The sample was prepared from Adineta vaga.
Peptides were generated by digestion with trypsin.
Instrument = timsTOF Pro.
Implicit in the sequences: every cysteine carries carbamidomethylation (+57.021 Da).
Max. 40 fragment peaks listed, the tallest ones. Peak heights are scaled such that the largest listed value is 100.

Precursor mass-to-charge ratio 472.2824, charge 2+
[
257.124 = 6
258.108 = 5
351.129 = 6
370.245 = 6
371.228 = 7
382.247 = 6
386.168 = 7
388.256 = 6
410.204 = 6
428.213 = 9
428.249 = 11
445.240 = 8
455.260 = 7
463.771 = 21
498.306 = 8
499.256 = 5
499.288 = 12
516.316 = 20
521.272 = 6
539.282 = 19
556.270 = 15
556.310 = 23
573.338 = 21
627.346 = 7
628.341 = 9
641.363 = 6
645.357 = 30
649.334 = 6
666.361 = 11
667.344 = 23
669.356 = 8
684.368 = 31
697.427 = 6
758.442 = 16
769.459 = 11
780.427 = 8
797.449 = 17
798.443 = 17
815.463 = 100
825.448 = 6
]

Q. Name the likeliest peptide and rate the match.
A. KGLEQQIK
Posterior probability: 99%

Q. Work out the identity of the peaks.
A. int. QQ at 257.124, int. EQ at 258.108, y3-18 at 370.245, y3-17 at 371.228, int. EQQ at 386.168, y3 at 388.256, int. GLEQ at 428.213, b4 at 428.249, prec-17^2 at 463.771, y4-18 at 498.306, y4-17 at 499.288, y4 at 516.316, b5-17 at 539.282, b5 at 556.310, y5-18 at 627.346, y5 at 645.357, b6-18 at 666.361, b6-17 at 667.344, b6 at 684.368, y6 at 758.442, a7 at 769.459, b7-17 at 780.427, b7 at 797.449, y7-17 at 798.443, y7 at 815.463

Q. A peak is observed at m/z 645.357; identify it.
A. What appears at m/z 645.357 is y5, namely the last 5 residues (EQQIK), charge 1+.